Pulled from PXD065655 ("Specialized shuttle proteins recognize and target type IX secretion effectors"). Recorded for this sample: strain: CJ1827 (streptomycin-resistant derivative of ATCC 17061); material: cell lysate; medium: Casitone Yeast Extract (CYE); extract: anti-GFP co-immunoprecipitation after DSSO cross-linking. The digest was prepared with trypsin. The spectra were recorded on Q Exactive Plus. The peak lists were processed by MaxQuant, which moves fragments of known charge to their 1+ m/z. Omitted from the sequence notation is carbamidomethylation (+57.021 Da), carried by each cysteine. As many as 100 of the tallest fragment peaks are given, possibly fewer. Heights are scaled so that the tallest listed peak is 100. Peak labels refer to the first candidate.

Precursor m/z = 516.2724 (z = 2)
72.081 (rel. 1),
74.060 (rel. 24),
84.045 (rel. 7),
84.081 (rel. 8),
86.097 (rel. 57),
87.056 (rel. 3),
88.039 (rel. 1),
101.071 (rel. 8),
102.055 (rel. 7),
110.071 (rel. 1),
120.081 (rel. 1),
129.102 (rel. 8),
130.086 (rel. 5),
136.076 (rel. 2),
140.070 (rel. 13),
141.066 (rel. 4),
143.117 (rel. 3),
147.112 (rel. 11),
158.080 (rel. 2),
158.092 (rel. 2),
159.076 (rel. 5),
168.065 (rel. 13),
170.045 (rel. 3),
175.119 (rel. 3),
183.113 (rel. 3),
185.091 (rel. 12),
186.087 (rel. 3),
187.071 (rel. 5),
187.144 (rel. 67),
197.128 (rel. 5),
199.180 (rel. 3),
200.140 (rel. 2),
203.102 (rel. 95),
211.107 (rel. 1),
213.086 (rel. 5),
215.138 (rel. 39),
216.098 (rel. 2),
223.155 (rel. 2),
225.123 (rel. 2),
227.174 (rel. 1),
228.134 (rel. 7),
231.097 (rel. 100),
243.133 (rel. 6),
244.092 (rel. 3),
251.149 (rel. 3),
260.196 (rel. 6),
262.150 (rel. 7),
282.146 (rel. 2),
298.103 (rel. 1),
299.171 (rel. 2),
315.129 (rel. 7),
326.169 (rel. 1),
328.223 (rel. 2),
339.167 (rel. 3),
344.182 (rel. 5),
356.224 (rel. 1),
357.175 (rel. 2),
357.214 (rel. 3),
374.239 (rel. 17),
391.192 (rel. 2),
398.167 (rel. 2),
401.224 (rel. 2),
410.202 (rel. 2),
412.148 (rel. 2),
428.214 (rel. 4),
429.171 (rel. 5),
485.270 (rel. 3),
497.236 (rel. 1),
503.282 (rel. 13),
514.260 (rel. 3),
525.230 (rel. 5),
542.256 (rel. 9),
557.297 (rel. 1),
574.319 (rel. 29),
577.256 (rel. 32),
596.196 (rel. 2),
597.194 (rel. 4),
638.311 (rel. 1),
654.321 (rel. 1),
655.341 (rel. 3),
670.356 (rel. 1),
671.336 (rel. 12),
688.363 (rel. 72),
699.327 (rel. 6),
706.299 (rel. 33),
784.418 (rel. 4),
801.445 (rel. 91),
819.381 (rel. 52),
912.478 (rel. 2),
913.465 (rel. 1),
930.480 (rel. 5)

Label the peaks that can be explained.
147.112 [y1 +K]; 260.196 [y2 +L]; 374.239 [y3 +N]; 503.282 [y4 +E]; 574.319 [y5 +A]; 688.363 [y6 +N]; 801.445 [y7 +I]; 401.224 [y7^2+]; 930.480 [y8 +E]; 231.097 [b2 +TE]; 344.182 [b3 +I]; 129.102 [y1-H2O]; 130.086 [y1-NH3]; 357.214 [y3-NH3]; 485.270 [y4-H2O]; 557.297 [y5-NH3]; 670.356 [y6-H2O]; 671.336 [y6-NH3]; 784.418 [y7-NH3]; 912.478 [y8-H2O]; 913.465 [y8-NH3]; 213.086 [b2-H2O]; 326.169 [b3-H2O]; 74.060 [a1]; 203.102 [a2]; 158.092 [NA-CO internal]; 186.087 [NA internal]; 200.140 [IN-CO internal]; 215.138 [EI-CO internal]; 216.098 [EN-CO internal]; 225.123 [EI-H2O internal]; 228.134 [IN internal]; 243.133 [EI internal]; 244.092 [EN internal]; 299.171 [INA internal]; 315.129 [NAE internal]; 339.167 [EIN-H2O internal]; 357.175 [EIN internal]; 428.214 [EINA internal]; 429.171 [NAEN internal]; 84.045 [immonium E-H2O]; 84.081 [immonium K-NH3]; 86.097 [immonium L/I]; 87.056 [immonium N]; 102.055 [immonium E]

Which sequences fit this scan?
  TEINAENLK 0.99

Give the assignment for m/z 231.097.
m/z 231.097 is b2: the first 2 residues (TE), charge 1+.

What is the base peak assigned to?
m/z 231.097 = b2; the first 2 residues (TE), charge 1+.

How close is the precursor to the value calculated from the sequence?
The deviation from the calculated m/z of 516.2720 is +0.7 ppm.

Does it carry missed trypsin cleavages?
No missed sites.